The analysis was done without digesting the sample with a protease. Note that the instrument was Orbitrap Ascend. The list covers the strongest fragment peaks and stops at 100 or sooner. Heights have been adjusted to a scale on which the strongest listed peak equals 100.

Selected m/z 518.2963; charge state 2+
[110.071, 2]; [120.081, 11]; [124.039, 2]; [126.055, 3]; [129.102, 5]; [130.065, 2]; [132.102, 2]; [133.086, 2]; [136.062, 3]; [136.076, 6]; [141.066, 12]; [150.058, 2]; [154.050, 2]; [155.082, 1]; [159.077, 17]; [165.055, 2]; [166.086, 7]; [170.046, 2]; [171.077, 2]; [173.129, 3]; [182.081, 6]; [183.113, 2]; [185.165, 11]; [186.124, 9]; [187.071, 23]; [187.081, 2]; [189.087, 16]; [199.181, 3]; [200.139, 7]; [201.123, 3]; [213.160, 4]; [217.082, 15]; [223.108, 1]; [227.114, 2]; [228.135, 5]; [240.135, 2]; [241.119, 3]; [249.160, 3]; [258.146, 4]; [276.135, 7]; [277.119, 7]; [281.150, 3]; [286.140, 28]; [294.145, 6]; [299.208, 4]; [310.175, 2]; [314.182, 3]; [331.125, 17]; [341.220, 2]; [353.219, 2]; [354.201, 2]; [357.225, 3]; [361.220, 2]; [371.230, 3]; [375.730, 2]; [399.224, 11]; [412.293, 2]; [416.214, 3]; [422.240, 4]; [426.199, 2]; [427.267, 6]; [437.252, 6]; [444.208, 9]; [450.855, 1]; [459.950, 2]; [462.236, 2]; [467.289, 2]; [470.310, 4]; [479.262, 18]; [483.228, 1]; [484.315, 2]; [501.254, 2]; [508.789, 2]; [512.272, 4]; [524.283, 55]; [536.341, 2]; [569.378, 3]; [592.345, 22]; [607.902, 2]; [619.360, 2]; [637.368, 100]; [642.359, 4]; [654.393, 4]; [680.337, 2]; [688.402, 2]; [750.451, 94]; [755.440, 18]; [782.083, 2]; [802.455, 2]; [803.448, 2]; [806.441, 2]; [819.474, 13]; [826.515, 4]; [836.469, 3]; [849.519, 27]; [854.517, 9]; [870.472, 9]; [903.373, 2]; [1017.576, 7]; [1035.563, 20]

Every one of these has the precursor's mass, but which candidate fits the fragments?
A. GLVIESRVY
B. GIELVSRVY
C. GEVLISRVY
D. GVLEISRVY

GEVLISRVY, labeled C.

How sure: near certain, 99%
Matched peaks: 136.076 is imm Y, 159.077 is a2, 173.129 is int(IS-CO), 182.081 is y1, 183.113 is int(IS-H2O), 185.165 is int(VL-CO), 187.071 is b2, 201.123 is int(IS), 213.160 is int(VL), 258.146 is a3, 281.150 is y2, 286.140 is b3, 357.225 is int(ISR), 371.230 is a4, 375.730 is y6++, 399.224 is b4, 437.252 is y3, 470.310 is int(LISR), 524.283 is y4, 619.360 is y5-H2O, 637.368 is y5, 750.451 is y6, 755.440 is b7, 826.515 is a8, 849.519 is y7, 854.517 is b8
Further peaks fit a co-eluting peptide: SENLLGKQF (2+), giving 166.086 is y1, 217.082 is b2, 294.145 is y2, 331.125 is b3, 422.240 is y3, 444.208 is b4, 479.262 is y4, 592.345 is y5, 819.474 is y7, 870.472 is b8